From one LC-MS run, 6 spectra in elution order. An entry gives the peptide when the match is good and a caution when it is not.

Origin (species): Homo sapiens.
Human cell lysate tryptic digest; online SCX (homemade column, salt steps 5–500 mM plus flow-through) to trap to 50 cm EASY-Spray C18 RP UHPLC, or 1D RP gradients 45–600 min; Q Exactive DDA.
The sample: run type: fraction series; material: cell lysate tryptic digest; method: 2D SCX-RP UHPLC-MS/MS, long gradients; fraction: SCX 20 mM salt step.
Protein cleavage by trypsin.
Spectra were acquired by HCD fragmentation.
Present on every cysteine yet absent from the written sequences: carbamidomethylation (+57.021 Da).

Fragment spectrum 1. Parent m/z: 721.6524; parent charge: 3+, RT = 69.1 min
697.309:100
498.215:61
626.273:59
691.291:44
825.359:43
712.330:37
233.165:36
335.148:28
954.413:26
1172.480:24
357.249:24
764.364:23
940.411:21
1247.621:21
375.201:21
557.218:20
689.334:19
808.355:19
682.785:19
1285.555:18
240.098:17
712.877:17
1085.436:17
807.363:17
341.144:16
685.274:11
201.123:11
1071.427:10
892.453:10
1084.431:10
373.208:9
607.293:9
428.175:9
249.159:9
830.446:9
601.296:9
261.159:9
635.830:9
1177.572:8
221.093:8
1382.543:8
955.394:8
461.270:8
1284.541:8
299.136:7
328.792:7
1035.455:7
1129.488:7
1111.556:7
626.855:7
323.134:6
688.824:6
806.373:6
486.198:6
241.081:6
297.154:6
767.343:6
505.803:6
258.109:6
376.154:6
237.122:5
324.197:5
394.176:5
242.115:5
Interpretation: FIQ[Deamidated]QTYPSGGEEQAQYCR
Certainty: 50%
Next best: FIQQ[Deamidated]TYPSGGEEQAQYCR [45%]
The doubt is over which residue is modified.
Fragment ions (top candidate): 233.165 -> a2 | 242.115 -> internal PSG | 258.109 -> internal Q[Deamidated]Q | 261.159 -> b2 | 299.136 -> internal PSGG | 335.148 -> y2 | 428.175 -> internal PSGGE | 498.215 -> y3 | 557.218 -> internal PSGGEE | 601.296 -> b5-H2O | 626.273 -> y4 | 682.785 -> y12-NH3++ | 691.291 -> y12++ | 697.309 -> y5 | 764.364 -> b6-H2O | 808.355 -> y6-NH3 | 825.359 -> y6 | 954.413 -> y7 | 1284.541 -> y11

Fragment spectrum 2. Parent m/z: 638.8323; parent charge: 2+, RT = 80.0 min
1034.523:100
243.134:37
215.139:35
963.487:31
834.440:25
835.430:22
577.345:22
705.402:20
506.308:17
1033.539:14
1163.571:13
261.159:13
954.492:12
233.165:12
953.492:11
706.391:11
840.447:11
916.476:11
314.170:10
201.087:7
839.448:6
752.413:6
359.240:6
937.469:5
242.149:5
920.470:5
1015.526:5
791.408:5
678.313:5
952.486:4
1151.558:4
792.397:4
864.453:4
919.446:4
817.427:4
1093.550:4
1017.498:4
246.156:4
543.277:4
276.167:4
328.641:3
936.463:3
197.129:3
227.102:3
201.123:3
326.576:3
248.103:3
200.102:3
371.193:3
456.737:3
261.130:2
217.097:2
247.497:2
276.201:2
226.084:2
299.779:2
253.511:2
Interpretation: LEAQ[Deamidated]EQAFLAR
Certainty: 70%
Next best: LEAQEQ[Deamidated]AFLAR [30%]
The doubt is over which residue is modified.
Fragment ions (top candidate): 200.102 -> internal QA | 201.087 -> internal EA | 215.139 -> a2 | 233.165 -> internal FL-CO | 243.134 -> b2 | 246.156 -> y2 | 261.159 -> internal FL | 314.170 -> b3 | 359.240 -> y3 | 506.308 -> y4 | 577.345 -> y5 | 705.402 -> y6 | 834.440 -> y7 | 963.487 -> y8 | 1017.498 -> y9-NH3 | 1034.523 -> y9 | 1163.571 -> y10

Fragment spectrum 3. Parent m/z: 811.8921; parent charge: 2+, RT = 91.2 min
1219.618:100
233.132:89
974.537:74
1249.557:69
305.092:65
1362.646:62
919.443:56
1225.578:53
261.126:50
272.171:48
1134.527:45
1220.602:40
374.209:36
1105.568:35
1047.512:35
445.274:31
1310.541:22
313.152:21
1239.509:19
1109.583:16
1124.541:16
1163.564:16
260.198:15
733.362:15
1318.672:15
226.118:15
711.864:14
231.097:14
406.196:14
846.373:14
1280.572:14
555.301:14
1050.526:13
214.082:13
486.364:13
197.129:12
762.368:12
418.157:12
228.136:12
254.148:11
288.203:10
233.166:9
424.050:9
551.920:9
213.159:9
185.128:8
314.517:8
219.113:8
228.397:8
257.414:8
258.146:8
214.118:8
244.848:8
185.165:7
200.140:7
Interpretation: M[Oxidation]ILDSQWCQGLQK
Certainty: 99%
Next best: none found
Chemical formula: C69H111N19O22S2
Fragment ions: 197.129 -> b2-CH4SO | 233.132 -> a2 | 258.146 -> y2-NH3 | 261.126 -> b2 | 374.209 -> b3 | 445.274 -> y4 | 733.362 -> y6 | 919.443 -> y7 | 1047.512 -> y8 | 1134.527 -> y9 | 1249.557 -> y10 | 1362.646 -> y11

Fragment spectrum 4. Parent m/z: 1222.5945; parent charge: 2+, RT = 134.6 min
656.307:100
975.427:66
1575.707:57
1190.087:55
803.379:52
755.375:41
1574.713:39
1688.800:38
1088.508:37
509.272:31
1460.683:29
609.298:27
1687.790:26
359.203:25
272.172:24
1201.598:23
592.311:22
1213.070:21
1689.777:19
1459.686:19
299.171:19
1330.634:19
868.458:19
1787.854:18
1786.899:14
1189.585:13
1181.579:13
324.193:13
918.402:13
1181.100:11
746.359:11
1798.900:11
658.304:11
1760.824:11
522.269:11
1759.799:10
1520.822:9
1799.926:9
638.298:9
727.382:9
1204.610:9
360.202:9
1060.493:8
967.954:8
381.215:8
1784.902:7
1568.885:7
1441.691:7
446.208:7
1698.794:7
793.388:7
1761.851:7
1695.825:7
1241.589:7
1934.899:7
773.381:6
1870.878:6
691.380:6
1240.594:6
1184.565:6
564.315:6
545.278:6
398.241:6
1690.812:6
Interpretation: QVLGQ[Deamidated]MVIDEELLGDGHSYSPR
Certainty: 50%
Next best: QVLGQMVIDEELLGDGHSYSPR selected as M+1 [30%]; Q[Deamidated]VLGQMVIDEELLGDGHSYSPR [15%]
Fragment ions (top candidate): 272.172 -> y2 | 324.193 -> b3-NH3 | 359.203 -> y3 | 381.215 -> b4-NH3 | 398.241 -> b4 | 509.272 -> b5-H2O | 522.269 -> y4 | 609.298 -> y5 | 746.359 -> y6 | 803.379 -> y7 | 918.402 -> y8 | 975.427 -> y9 | 1088.508 -> y10 | 1184.565 -> y11-NH3 | 1201.598 -> y11 | 1330.634 -> y12 | 1441.691 -> y13-H2O | 1459.686 -> y13 | 1460.683 -> y13 isotope | 1574.713 -> y14 | 1575.707 -> y14 isotope | 1687.790 -> y15 | 1688.800 -> y15 isotope

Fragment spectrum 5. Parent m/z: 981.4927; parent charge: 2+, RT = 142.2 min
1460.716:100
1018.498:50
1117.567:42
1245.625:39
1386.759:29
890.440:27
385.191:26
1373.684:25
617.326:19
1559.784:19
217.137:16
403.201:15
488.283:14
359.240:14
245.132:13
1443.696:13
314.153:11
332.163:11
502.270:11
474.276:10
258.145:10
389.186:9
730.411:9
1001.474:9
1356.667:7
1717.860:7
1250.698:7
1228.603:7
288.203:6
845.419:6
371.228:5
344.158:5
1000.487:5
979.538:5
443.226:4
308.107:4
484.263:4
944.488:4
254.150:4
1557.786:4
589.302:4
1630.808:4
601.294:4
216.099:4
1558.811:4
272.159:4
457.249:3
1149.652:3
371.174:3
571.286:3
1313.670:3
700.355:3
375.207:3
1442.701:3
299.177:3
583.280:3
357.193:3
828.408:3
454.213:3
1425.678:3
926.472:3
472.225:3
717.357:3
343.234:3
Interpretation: MLSAVSQQVQCIQ[Deamidated]EALR
Certainty: 99%
Next best: none found
Chemical formula: C81H140N24O28S2
Fragment ions: 216.099 -> internal SQ | 217.137 -> a2 | 245.132 -> b2 | 254.150 -> internal LSA-H2O | 258.145 -> internal SAV | 272.159 -> internal LSA | 288.203 -> y2 | 314.153 -> b3-H2O | 332.163 -> b3 | 344.158 -> internal SQQ | 359.240 -> y3 | 371.228 -> internal LSAV | 375.207 -> a4 | 385.191 -> b4-H2O | 403.201 -> b4 | 443.226 -> internal VSQQ | 474.276 -> a5 | 484.263 -> b5-H2O | 488.283 -> y4 | 502.270 -> b5 | 571.286 -> b6-H2O | 589.302 -> b6 | 617.326 -> y5 | 717.357 -> b7 | 730.411 -> y6 | 845.419 -> b8 | 890.440 -> y7 | 926.472 -> b9-H2O | 944.488 -> b9 | 1000.487 -> y8-H2O | 1001.474 -> y8-NH3 | 1018.498 -> y8 | 1117.567 -> y9 | 1228.603 -> y10-NH3 | 1245.625 -> y10 | 1356.667 -> y11-NH3 | 1373.684 -> y11 | 1442.701 -> y12-H2O | 1443.696 -> y12-NH3 | 1460.716 -> y12 | 1559.784 -> y13 | 1630.808 -> y14 | 1717.860 -> y15

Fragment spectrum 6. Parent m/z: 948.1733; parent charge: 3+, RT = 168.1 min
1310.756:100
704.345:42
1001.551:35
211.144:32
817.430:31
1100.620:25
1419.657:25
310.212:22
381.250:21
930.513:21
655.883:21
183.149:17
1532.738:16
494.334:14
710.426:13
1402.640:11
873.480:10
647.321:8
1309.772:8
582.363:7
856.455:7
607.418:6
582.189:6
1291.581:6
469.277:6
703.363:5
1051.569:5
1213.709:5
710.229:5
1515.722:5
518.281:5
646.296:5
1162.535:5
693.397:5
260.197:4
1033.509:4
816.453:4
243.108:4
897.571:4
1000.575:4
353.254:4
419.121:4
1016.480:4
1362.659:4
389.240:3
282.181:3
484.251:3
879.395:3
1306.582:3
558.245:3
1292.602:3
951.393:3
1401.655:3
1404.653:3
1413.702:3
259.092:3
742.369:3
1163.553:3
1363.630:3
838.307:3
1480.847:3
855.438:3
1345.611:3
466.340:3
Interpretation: LLNQLQYCEEAGIPLVAIIGEQ[Deamidated]ELK
Certainty: 99%
Next best: none found
Chemical formula: C127H208N30O41S
Fragment ions: 183.149 -> internal IP-CO | 211.144 -> internal IP | 243.108 -> internal NQ | 259.092 -> internal EE | 260.197 -> y2 | 310.212 -> internal PLV | 381.250 -> internal GIPL | 389.240 -> y3 | 419.121 -> internal CEE | 469.277 -> b4 | 484.251 -> internal NQLQ | 494.334 -> internal PLVAI | 518.281 -> y4 | 582.189 -> internal YCEE | 582.363 -> b5 | 607.418 -> internal PLVAII | 647.321 -> y5 | 655.883 -> y12++ | 693.397 -> b6-NH3 | 704.345 -> y6 | 710.426 -> b6 | 817.430 -> y7 | 856.455 -> b7-NH3 | 873.480 -> b7 | 930.513 -> y8 | 1001.551 -> y9 | 1016.480 -> b8-NH3 | 1033.509 -> b8 | 1100.620 -> y10 | 1213.709 -> y11 | 1310.756 -> y12 | 1345.611 -> b11-NH3 | 1401.655 -> b12-H2O | 1402.640 -> b12-NH3 | 1419.657 -> b12 | 1480.847 -> y14 | 1515.722 -> b13-NH3 | 1532.738 -> b13